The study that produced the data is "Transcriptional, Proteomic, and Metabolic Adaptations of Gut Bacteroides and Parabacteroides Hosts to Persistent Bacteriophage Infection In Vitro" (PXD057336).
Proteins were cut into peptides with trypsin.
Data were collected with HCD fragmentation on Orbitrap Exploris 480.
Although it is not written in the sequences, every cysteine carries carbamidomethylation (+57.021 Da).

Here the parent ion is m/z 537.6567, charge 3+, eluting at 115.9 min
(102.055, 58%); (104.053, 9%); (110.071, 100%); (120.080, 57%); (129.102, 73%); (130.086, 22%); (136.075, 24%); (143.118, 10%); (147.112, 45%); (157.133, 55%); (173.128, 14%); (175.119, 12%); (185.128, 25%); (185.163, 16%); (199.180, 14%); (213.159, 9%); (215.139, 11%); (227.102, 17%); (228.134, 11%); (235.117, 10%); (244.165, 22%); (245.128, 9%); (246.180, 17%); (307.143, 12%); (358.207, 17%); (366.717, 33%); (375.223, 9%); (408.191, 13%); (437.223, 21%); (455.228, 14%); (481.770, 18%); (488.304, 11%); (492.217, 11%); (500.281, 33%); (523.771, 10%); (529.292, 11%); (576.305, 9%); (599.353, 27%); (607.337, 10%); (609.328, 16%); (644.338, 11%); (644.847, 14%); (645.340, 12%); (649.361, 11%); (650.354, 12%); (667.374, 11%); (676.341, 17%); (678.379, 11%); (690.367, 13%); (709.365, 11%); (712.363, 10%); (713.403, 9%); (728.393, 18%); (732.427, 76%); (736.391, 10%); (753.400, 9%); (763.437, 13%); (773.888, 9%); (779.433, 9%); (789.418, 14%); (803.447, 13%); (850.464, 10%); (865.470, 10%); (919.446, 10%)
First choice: AILNPGTLVPFLVEK (prob. 0.90)
Mods: none
Theoretical neutral mass: 1609.9443 Da
Mass error: +2.4 ppm
Intensity explained: 42%
Bonds covered: 6 of 14
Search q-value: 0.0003
Peaks accounted for: immonium E 102.055; immonium F 120.080; y1-H2O 129.102; y1-NH3 130.086; y1 147.112; a2 157.133; b2 185.128; y6-NH3++ 358.207; y6++ 366.717; y3 375.223; y4 488.304; b7-H2O 649.361; b7-NH3 650.354; b7 667.374; y6 732.427; b8-NH3 763.437